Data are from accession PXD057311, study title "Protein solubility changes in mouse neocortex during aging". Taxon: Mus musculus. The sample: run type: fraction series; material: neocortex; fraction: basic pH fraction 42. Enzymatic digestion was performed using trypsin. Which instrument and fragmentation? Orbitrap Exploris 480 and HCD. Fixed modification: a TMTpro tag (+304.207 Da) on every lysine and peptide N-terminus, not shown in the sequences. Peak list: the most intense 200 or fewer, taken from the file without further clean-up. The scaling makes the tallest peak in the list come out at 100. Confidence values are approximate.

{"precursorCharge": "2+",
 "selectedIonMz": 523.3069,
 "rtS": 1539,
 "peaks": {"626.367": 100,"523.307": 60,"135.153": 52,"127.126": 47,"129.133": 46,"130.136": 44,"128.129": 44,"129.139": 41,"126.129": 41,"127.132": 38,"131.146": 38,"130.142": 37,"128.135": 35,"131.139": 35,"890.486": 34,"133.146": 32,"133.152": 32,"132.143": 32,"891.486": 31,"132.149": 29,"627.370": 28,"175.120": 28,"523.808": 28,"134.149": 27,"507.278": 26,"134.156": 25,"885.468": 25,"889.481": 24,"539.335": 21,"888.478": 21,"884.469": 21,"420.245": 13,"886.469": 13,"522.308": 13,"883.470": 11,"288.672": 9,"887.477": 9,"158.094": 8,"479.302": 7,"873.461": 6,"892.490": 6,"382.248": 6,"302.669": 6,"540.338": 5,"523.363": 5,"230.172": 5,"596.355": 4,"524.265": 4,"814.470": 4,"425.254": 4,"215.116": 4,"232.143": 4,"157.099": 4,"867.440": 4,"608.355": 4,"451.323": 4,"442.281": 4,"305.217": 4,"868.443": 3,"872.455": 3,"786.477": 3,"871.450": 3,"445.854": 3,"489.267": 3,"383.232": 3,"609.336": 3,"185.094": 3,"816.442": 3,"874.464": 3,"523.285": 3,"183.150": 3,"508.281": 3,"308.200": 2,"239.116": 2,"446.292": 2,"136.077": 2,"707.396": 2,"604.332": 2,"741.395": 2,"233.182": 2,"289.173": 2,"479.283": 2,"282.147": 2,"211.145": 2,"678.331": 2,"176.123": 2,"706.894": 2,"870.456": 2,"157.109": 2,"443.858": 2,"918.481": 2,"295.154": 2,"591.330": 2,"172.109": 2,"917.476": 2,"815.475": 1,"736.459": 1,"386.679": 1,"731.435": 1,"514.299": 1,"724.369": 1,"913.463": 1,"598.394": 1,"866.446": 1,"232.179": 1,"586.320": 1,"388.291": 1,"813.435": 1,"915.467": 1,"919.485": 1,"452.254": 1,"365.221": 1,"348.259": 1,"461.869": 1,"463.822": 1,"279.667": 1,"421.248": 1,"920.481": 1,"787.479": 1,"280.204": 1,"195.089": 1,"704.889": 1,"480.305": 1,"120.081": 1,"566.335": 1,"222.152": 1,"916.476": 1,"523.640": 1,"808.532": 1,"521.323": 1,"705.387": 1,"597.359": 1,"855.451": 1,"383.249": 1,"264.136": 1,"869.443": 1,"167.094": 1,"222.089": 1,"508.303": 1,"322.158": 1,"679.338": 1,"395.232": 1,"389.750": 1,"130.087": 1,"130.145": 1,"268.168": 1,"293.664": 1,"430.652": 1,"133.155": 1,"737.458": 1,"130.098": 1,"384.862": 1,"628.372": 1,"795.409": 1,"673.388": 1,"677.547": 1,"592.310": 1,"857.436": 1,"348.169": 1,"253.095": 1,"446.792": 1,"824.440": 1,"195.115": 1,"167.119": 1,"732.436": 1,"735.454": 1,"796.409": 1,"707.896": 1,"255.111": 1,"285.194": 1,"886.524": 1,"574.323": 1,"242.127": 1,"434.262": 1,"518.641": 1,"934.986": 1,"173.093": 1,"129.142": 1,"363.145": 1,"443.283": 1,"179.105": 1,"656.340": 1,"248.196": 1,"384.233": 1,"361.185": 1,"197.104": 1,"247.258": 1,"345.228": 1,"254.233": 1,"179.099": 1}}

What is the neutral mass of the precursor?
That works out to 1044.599 Da: (m/z − 1.00728) × 2.

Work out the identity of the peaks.
mz,ion
175.120,y1
232.143,y2
345.228,y3
442.281,y4
539.335,y5
626.367,y6
420.245,b1
507.278,b2
604.332,b3
814.470,b5
157.109,y1-H2O
158.094,y1-NH3
215.116,y2-NH3
425.254,y4-NH3
608.355,y6-H2O
609.336,y6-NH3
489.267,b2-H2O
586.320,b3-H2O
479.283,a2
786.477,a5
514.299,precursor-H2O²⁺
523.307,precursor²⁺
157.099,int SP-CO
167.119,int PP-CO
183.150,int PL-CO
185.094,int SP
195.115,int PP
211.145,int PL
264.136,int SPP-H2O
268.168,int PLG
282.147,int SPP
308.200,int PPL
365.221,int PPLG
395.232,int SPPL
305.217,whole tag
126.129,tag reporter
127.126,tag reporter
127.132,tag reporter
128.129,tag reporter
128.135,tag reporter
129.133,tag reporter
129.139,tag reporter
129.142,tag reporter
130.136,tag reporter
130.142,tag reporter
130.145,tag reporter
131.139,tag reporter
131.146,tag reporter
132.143,tag reporter
132.149,tag reporter
133.146,tag reporter
133.152,tag reporter
133.155,tag reporter
134.149,tag reporter
134.156,tag reporter
135.153,tag reporter
176.123,y1 isotope
421.248,b1 isotope
443.283,y4 isotope
508.281,b2 isotope
523.808,precursor²⁺ isotope
540.338,y5 isotope
627.370,y6 isotope
628.372,y6 2nd isotope
787.479,a5 isotope
815.475,b5 isotope

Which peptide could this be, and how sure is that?
DSPPLGR (probable)